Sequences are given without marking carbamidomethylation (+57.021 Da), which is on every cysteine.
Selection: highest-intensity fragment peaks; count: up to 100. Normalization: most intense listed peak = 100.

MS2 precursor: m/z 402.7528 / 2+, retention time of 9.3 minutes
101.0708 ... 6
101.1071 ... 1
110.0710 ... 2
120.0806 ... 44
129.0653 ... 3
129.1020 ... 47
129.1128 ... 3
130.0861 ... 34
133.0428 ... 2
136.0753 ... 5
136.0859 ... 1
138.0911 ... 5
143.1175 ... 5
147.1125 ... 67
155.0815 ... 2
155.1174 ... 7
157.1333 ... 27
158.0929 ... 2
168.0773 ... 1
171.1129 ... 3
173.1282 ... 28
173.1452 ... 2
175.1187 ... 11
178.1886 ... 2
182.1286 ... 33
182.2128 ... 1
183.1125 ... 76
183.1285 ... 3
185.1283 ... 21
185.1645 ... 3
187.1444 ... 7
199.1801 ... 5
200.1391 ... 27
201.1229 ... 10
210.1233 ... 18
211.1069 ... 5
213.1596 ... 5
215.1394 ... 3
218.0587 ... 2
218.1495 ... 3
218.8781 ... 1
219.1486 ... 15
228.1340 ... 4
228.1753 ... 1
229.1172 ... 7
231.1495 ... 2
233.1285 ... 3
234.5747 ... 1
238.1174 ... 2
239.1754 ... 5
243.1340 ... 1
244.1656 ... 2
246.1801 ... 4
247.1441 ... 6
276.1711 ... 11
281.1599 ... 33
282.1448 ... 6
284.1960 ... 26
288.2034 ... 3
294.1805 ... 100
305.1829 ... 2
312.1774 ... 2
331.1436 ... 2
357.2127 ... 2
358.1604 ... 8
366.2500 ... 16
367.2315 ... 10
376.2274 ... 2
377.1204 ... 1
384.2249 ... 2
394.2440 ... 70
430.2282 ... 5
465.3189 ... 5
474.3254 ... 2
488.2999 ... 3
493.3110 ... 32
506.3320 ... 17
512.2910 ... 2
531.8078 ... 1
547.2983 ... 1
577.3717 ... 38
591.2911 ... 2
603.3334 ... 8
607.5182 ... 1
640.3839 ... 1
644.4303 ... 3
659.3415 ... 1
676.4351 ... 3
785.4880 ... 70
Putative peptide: QVAIVFK
ID confidence: 95%
Modified residues: none; Calculated monoisotopic mass: 803.4905 Da; Matched intensity: 56%; Bonds covered: 5 of 6; Residues whose order the peaks leave open: I4-V5
Fragment matches:
147.1125	y1
294.1805	y2
506.3320	y4
577.3717	y5
676.4351	y6
228.1340	b2
129.1020	y1-H2O
130.0861	y1-NH3
276.1711	y2-H2O
210.1233	b2-H2O
211.1069	b2-NH3
281.1599	b3-H2O
282.1448	b3-NH3
493.3110	b5-H2O
640.3839	b6-H2O
101.0708	a1
200.1391	a2
143.1175	internal VA-CO
157.1333	internal AI-CO
171.1129	internal VA
185.1283	internal AI
185.1645	internal IV-CO
213.1596	internal IV
219.1486	internal VF-CO
247.1441	internal VF
284.1960	internal VAI
101.1071	immonium K
120.0806	immonium F

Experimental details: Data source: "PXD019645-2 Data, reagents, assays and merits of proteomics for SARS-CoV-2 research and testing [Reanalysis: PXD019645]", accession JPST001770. Proteins were proteolysed with trypsin. Spectrometer: Orbitrap Fusion Lumos.